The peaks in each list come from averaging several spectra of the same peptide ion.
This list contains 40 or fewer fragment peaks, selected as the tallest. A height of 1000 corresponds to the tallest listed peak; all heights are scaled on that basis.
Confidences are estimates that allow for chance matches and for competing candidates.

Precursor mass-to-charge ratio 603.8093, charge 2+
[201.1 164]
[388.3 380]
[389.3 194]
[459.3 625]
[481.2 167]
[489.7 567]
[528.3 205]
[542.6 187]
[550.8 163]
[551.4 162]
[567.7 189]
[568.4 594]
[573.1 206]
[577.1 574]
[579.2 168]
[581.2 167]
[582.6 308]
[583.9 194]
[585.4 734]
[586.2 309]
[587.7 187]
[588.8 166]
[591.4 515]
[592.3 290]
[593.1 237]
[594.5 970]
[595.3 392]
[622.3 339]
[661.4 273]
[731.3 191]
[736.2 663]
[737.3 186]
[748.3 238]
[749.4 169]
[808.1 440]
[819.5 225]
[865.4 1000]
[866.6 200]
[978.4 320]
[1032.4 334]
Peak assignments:
y4 388.3
y5 459.3
y6 622.3
y7 736.2
y8 865.4
y9 978.4
y9 2+ 489.7
b5 585.4
b6 748.3
b7 819.5
b10 1032.4
b6-NH3 731.3
a2 201.1
precursor-H2O 2+ 594.5
y7 isotope 737.3
y8 isotope 866.6
ID: DLIENYAGGVR, firm, 99%
PTMs: none | Chemical formula: C52H83N15O18 | Explained intensity: 53% | Cleavages seen: 7 of 10 | Source protein: NADH-ubiquinone oxidoreductase 51 kDa subunit homolog SPBC18E5.10, mitochondrial (SPBC18E5.10, O94500) | Position in protein: 296-306 | Species: Schizosaccharomyces pombe | Order not fixed by the main ion series: D1-L2, G8-V10

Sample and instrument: The sample was prepared from Schizosaccharomyces pombe. Peptides were fragmented with CID. Fragments were measured at unit resolution, so match them within 0.5 m/z.